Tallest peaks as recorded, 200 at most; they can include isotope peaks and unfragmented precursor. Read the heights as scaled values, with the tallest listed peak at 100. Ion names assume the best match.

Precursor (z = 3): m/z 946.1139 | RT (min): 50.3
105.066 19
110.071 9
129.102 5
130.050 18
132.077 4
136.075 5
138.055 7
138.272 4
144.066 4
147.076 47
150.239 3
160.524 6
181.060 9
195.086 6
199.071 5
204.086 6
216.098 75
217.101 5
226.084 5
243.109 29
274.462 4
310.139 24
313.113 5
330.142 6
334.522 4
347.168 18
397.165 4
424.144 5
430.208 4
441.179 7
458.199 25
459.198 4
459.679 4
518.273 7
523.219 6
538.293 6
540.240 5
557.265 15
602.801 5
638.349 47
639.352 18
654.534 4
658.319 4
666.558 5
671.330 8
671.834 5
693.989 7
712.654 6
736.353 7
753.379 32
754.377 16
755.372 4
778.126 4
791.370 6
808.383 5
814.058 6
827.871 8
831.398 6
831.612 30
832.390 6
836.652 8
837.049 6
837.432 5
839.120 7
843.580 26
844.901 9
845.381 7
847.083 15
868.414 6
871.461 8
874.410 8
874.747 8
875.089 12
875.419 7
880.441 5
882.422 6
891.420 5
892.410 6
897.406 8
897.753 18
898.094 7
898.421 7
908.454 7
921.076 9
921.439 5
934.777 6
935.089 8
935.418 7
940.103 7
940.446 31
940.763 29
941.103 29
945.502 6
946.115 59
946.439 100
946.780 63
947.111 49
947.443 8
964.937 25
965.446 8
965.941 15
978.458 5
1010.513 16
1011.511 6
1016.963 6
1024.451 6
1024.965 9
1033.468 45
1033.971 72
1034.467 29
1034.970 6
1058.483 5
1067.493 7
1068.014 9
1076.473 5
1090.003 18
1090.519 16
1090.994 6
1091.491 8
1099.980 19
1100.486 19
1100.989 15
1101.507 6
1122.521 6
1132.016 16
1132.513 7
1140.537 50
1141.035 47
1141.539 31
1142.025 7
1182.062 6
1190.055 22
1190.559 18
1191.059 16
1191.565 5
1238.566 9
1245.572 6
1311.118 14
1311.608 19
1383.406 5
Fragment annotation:
m/z 216.098: b2+
m/z 1033.971: b18-NH3++
m/z 946.115: parent+++
m/z 1140.537: y19++
m/z 147.076: y1+
m/z 1141.035: y19++ isotope
m/z 638.349: y5+
m/z 1033.468: y17++
m/z 753.379: y6+
m/z 940.446: parent-NH3+++
m/z 1141.539: y19++ 2nd isotope
m/z 243.109: internal-QN
m/z 1034.467: b18-NH3++ isotope
m/z 964.937: y16++
m/z 458.199: b4+
m/z 310.139: y2+
m/z 1190.055: y20++
m/z 1311.608: y22++ isotope
m/z 1100.486: b19++ isotope
m/z 1099.980: b19++
m/z 1190.559: y20++ isotope
m/z 1090.003: y18++
m/z 130.050: y1-NH3+
m/z 639.352: y5+ isotope
m/z 754.377: y6+ isotope
m/z 1010.513: y8+
m/z 1191.059: y20++ 2nd isotope
m/z 1132.016: y19-NH3++
m/z 965.941: y16++ 2nd isotope
m/z 1100.989: b19++ 2nd isotope
m/z 557.265: b5+
m/z 1311.118: y22++
m/z 875.089: y22+++ 2nd isotope
m/z 1238.566: b11+
m/z 110.071: imm. H
m/z 1024.965: y17-NH3++
m/z 671.330: y11++
m/z 874.410: y22+++
m/z 965.446: y16++ isotope
m/z 874.747: y22+++ isotope
m/z 940.103: parent-H2O+++
m/z 1132.513: y19-NH3++ isotope
m/z 441.179: b4-NH3+
m/z 875.419: y22+++ 3rd isotope
m/z 736.353: y6-NH3+
m/z 845.381: b15++
m/z 908.454: b8+
m/z 882.422: y7+
m/z 1024.451: y17-H2O++
m/z 1245.572: y21-NH3++
m/z 330.142: b3+
m/z 1011.511: y8+ isotope
m/z 1034.970: b18-NH3++ 2nd isotope
m/z 195.086: internal-HG
m/z 791.370: y13-NH3++
m/z 1191.565: y20++ 3rd isotope
m/z 602.801: y10++
m/z 540.240: b5-NH3+
m/z 136.075: imm. Y
m/z 217.101: b2+ isotope
m/z 978.458: b9-NH3+
m/z 313.113: b3-NH3+
m/z 199.071: b2-NH3+
m/z 671.834: y11++ isotope
m/z 891.420: b8-NH3+
m/z 658.319: b6+
m/z 397.165: y3+
m/z 459.198: b4+ isotope
Plausible peptides:
1. SQNQVTIHSQDQEHGHKEN[Deamidated]KISYQ - 0.99
Calculated monoisotopic mass: 2835.3172 Da; Cleavages seen: 18 of 23; Protein match: Semenogelin-2 (SEMG2, Q02383); Protein positions: 326-349; Organism: Homo sapiens; Measured neutral mass: 2835.320 Da; Stretches of unproven order: S1-Q2, S9-D11, Q12-E13, K20-I21

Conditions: Source species: Homo sapiens. Recorded for this sample: material: ejaculated spermatozoa. Peptides were fragmented with HCD.